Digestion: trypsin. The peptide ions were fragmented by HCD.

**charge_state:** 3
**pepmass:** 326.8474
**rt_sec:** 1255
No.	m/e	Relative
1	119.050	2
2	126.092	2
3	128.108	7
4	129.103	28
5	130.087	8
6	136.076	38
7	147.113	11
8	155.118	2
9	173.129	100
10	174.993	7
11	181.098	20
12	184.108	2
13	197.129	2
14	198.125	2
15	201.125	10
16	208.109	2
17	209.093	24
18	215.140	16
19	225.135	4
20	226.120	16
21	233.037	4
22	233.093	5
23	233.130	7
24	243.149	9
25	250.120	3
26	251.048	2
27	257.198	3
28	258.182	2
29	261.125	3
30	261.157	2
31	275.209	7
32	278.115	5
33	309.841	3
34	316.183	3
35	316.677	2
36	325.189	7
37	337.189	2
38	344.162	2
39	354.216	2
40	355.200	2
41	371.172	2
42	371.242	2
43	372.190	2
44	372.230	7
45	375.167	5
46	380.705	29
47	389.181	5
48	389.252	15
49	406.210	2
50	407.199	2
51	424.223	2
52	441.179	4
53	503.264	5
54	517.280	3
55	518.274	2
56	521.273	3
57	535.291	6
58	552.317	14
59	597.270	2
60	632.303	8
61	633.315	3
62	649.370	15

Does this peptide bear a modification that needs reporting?
The answer is no.

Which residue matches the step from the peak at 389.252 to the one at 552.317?
They sit 163.065 apart, and that matches tyrosine (Y) (residue mass 163.063).

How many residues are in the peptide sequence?
The peptide has 8 residues.

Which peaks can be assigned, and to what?
y1 +K = 147.11, y2 +K = 275.21, y3 +N = 389.25, y4 +Y = 552.32, y5 +P = 649.37, y5 2+ = 325.19, b2 +SL = 201.13, y1-H2O = 129.10, y1-NH3 = 130.09, y2-H2O = 257.20, y2-NH3 = 258.18, y3-H2O = 371.24, y3-NH3 = 372.23, y4-NH3 = 535.29, y5-NH3 2+ = 316.68, y6-H2O 2+ = 380.71, a2 = 173.13, int(PY-CO) = 233.13, int(NK) = 243.15, int(YN-CO) = 250.12, int(PY) = 261.13, int(YN) = 278.12, int(PYN) = 375.17, int(YNK) = 406.21, int(PYNK) = 503.26, Y immonium = 136.08

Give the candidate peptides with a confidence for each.
SLEPYNKK
Probability: 99%